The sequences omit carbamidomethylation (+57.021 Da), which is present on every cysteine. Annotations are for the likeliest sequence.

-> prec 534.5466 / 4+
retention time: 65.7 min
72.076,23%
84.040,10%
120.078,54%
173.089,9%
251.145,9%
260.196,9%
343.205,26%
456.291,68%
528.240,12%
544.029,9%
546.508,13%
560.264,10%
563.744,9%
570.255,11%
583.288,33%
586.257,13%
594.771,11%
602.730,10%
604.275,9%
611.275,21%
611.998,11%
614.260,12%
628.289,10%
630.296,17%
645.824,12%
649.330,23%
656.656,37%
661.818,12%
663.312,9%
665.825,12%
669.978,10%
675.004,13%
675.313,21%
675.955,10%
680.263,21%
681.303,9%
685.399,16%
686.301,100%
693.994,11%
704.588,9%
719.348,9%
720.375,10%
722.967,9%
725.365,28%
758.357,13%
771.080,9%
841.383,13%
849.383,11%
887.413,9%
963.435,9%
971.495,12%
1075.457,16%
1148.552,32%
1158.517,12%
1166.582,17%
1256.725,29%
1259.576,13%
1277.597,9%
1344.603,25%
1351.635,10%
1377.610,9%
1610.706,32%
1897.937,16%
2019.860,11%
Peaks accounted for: 260.196 y2 | 251.145 b2
Rank 1: IHIDPFKPVNEQINMVLK
Confidence in the match: 60%
Runners-up: none
Neutral mass: 2134.157 Da

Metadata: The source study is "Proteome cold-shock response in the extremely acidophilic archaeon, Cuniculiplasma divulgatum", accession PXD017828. The origin of the sample is Cuniculiplasma divulgatum. Recorded for this sample: strain: S5 (JCM 30642T); material: cells; medium: modified DSMZ medium 88. The digestion used trypsin.